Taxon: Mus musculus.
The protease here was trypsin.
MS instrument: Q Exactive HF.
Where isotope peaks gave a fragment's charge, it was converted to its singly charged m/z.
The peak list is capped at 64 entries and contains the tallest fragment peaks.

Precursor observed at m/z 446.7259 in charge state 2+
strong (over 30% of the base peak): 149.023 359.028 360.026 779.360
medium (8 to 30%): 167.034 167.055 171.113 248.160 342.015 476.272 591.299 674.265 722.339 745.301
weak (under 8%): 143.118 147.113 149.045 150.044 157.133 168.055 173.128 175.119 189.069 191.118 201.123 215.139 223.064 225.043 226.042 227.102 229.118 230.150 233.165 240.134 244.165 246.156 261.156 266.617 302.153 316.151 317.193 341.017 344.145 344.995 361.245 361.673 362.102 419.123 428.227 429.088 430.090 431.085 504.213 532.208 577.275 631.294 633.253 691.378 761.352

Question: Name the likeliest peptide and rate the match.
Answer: LGMDDLTK
Reliability: near certain
Close rivals: nothing close

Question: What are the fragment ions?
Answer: a2 = 143.118, y1 = 147.113, b2 = 171.113, y2-H2O = 230.150, y2 = 248.160, b3 = 302.153, int DDL = 344.145, y3 = 361.245, y6^2+ = 361.673, int MDD = 362.102, int GMDD = 419.123, y4 = 476.272, a5 = 504.213, b5 = 532.208, y5 = 591.299, y6 = 722.339, y7-H2O = 761.352, y7 = 779.360